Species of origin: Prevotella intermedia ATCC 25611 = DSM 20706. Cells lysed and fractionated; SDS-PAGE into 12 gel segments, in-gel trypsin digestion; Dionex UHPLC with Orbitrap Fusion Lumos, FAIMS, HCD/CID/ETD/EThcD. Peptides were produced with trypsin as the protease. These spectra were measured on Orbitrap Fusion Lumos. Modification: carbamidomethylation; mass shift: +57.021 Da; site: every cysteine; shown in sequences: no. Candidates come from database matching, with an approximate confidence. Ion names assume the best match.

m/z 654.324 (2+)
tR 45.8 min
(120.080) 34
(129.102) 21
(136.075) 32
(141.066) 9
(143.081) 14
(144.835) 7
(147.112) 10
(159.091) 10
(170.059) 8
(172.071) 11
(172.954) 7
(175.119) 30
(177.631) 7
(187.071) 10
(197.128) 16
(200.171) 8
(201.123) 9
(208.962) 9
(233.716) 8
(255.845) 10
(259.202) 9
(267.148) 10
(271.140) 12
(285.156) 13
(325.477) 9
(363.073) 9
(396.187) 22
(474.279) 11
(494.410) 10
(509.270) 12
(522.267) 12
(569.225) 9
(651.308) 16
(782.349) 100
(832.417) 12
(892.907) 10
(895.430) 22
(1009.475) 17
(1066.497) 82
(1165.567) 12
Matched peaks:
- imm(F), 120.080
- b(2), 143.081
- int(GN), 172.071
- y(1), 175.119
- int(VGN), 271.140
- int(GNI), 285.156
- b(5)-NH3, 396.187
- b(6)-NH3, 509.270
- y(4), 522.267
- y(5), 651.308
- y(6), 782.349
- y(7), 895.430
- y(8), 1009.475
- y(9), 1066.497
- y(10), 1165.567
Candidates:
1. AAVGNIMEAFER | 99%
Modified residues: none
Observed mass: 1306.633 Da